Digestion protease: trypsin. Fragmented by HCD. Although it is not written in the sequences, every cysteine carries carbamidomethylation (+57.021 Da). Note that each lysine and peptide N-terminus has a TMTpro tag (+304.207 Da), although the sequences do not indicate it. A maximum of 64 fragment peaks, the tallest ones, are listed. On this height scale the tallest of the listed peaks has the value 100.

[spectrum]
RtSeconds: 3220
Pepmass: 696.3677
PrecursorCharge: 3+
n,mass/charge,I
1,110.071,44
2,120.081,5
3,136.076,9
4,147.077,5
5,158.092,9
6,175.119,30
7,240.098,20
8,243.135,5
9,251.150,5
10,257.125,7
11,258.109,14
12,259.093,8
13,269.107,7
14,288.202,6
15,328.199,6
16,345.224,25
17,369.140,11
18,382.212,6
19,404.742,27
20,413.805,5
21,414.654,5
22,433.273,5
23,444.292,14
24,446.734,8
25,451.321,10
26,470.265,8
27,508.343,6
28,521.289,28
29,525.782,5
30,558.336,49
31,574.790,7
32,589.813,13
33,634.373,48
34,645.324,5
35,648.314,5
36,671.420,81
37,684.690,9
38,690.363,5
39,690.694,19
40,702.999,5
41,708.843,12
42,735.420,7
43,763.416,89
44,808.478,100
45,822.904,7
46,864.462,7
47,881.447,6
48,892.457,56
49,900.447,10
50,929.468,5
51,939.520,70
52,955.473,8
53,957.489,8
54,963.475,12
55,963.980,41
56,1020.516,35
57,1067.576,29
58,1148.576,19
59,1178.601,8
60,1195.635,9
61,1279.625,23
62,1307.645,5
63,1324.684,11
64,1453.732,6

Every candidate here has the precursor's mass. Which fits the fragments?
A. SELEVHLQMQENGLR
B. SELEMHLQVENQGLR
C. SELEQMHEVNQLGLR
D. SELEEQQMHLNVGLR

Choice D (SELEEQQMHLNVGLR). Totals of matched b and y ions: 9 for A, 9 for B, 9 for C and 23 for D.

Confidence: very strong
Fragment ions: 110.071 -> imm H, 158.092 -> y1-NH3, 175.119 -> y1, 240.098 -> internal EQ-H2O, 243.135 -> internal EL, 251.150 -> internal HL, 257.125 -> internal QQ, 258.109 -> internal EQ, 259.093 -> internal EE, 269.107 -> internal MH, 288.202 -> y2, 328.199 -> y3-NH3, 345.224 -> y3, 404.742 -> y7(2+), 444.292 -> y4, 470.265 -> y8(2+), 521.289 -> b2, 525.782 -> y9-NH3(2+), 558.336 -> y5, 589.813 -> y10-NH3(2+), 634.373 -> b3, 671.420 -> y6, 690.363 -> precursor-H2O(3+), 690.694 -> precursor-NH3(3+), 708.843 -> b9(2+), 735.420 -> a4, 763.416 -> b4, 808.478 -> y7, 864.462 -> a5, 892.457 -> b5, 900.447 -> b13(2+), 939.520 -> y8, 1020.516 -> b6, 1067.576 -> y9, 1148.576 -> b7, 1178.601 -> y10-NH3, 1195.635 -> y10, 1279.625 -> b8, 1307.645 -> y11-NH3, 1324.684 -> y11, 1453.732 -> y12